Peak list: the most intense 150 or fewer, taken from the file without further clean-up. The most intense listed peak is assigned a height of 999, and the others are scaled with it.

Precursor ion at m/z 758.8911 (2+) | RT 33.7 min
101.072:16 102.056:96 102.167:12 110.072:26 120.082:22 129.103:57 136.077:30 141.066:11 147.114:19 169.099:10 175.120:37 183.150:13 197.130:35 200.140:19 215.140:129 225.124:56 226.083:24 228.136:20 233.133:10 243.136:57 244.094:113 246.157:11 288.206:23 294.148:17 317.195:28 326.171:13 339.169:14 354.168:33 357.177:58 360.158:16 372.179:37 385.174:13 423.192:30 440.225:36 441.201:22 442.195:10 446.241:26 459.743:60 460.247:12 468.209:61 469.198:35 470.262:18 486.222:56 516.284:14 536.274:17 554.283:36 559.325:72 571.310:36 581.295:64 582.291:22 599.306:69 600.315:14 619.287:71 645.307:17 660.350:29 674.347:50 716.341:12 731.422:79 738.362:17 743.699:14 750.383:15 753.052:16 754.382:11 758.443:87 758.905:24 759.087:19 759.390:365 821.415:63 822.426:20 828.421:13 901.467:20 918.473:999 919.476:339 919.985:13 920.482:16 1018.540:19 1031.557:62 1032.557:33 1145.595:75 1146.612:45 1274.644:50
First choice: ELENLPFDLEAAR
Conf.: almost certain, 99%
Modified residues: none
Matched intensity: 69%
Backbone bonds with an ion: 11 of 12
From protein: Radical SAM-linked protein (DEACI_0049, A0A8S0XUH5)
Organism: Acididesulfobacillus acetoxydans
Order not fixed by the main ion series: E1-L2
Fragment assignments: 175.120 is y1; 246.157 is y2; 317.195 is y3; 446.241 is y4; 559.325 is y5; 674.347 is y6; 821.415 is y7; 918.473 is y8; 459.743 is y8^2+; 1031.557 is y9; 516.284 is y9^2+; 1145.595 is y10; 1274.644 is y11; 243.136 is b2; 372.179 is b3; 486.222 is b4; 599.306 is b5; 225.124 is b2-H2O; 354.168 is b3-H2O; 468.209 is b4-H2O; 469.198 is b4-NH3; 581.295 is b5-H2O; 582.291 is b5-NH3; 102.056 is a1; 215.140 is a2; 571.310 is a5; 750.383 is prec-NH3^2+; 200.140 is internal-NL-CO; 226.083 is internal-EN-H2O; 228.136 is internal-NL; 244.094 is internal-EN; 339.169 is internal-LEN-H2O; 357.177 is internal-LEN; 360.158 is internal-PFD; 470.262 is internal-LENL; 120.082 is immonium F; 460.247 is y8^2+ isotope; 919.476 is y8 isotope; 920.482 is y8 2nd isotope; 1032.557 is y9 isotope

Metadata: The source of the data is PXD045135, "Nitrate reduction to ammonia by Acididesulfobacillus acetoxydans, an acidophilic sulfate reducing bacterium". This one is from Acididesulfobacillus acetoxydans. Experimental condition: strain: DSM 29876; material: cells; medium: anoxic basal medium with glycerol and yeast extract; time: mid-exponential phase; treatment: nitrate as electron acceptor (20 mM nitrate). The protein sample was treated with trypsin for digestion. For these measurements the instrument was Orbitrap Exploris 480 and fragmentation was done by HCD.